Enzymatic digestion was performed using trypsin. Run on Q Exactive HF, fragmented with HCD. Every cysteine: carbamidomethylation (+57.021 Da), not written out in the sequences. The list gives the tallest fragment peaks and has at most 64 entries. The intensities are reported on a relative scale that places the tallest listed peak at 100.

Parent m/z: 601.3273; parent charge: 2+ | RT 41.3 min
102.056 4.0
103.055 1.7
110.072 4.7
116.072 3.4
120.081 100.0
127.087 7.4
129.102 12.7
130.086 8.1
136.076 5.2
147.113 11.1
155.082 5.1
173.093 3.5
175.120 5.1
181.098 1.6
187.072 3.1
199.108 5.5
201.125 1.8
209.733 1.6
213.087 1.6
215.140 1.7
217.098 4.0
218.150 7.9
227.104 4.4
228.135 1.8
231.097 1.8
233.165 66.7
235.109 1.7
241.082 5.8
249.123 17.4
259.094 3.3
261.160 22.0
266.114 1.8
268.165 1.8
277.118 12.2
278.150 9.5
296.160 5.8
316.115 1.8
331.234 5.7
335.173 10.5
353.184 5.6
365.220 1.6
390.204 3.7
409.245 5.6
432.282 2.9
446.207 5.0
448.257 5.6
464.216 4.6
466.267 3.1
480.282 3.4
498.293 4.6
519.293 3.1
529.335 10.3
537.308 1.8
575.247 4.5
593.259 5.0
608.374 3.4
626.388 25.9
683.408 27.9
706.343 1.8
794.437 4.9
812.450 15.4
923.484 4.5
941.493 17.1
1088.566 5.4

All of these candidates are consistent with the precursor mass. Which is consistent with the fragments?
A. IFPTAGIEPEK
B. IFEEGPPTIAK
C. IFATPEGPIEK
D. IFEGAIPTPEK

B = IFEEGPPTIAK. In terms of matched b and y ions, the counts are 4 for A, 12 for B, 4 for C and 6 for D.

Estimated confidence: very high
Fragment matches: 147.113 [y1], 218.150 [y2], 331.234 [y3], 432.282 [y4], 529.335 [y5], 626.388 [y6], 683.408 [y7], 812.450 [y8], 941.493 [y9], 1088.566 [y10], 261.160 [b2], 390.204 [b3], 129.102 [y1-H2O], 130.086 [y1-NH3], 201.125 [y2-NH3], 608.374 [y6-H2O], 794.437 [y8-H2O], 923.484 [y9-H2O], 233.165 [a2], 127.087 [int GP-CO], 155.082 [int GP], 181.098 [int PT-H2O], 187.072 [int EG], 199.108 [int PT], 215.140 [int TI], 231.097 [int EE-CO], 241.082 [int EE-H2O], 249.123 [int FE-CO], 259.094 [int EE], 277.118 [int FE], 278.150 [int PPT-H2O], 296.160 [int PPT], 316.115 [int EEG], 353.184 [int GPPT], 409.245 [int PPTI], 480.282 [int PPTIA], 102.056 [Imm-E], 120.081 [Imm-F]